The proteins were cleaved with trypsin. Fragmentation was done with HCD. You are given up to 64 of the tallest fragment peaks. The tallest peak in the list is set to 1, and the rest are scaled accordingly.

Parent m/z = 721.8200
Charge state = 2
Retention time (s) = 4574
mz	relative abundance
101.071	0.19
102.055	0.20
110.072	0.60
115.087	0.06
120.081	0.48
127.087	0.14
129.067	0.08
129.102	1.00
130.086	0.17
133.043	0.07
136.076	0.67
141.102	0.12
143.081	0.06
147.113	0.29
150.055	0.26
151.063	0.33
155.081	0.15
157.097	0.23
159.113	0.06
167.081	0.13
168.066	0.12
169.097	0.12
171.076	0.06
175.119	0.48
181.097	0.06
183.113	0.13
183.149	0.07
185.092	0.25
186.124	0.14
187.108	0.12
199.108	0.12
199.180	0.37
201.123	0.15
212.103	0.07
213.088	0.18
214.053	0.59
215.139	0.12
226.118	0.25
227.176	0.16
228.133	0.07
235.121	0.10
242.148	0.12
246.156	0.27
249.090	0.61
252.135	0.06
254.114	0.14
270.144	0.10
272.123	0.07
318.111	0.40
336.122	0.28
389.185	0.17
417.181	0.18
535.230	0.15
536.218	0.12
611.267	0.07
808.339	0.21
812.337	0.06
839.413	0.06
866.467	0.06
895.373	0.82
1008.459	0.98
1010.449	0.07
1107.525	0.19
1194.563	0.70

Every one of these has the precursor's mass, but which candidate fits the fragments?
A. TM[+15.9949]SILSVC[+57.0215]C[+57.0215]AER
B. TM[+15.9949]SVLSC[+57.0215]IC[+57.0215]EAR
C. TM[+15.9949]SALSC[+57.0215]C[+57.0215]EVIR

B, which is TM[+15.9949]SVLSC[+57.0215]IC[+57.0215]EAR. Matched b and y ions by option: 6 for A, 10 for B and 5 for C.

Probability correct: 90%
Matched peaks:
175.12: y1
246.16: y2
535.23: y4
808.34: y6
895.37: y7
1008.46: y8
1107.53: y9
1194.56: y10
249.09: b2
336.12: b3
185.09: b2-CH4SO
272.12: b3-CH4SO
318.11: b3-H2O
417.18: b4-H2O
102.06: imm E
133.04: imm C(cam)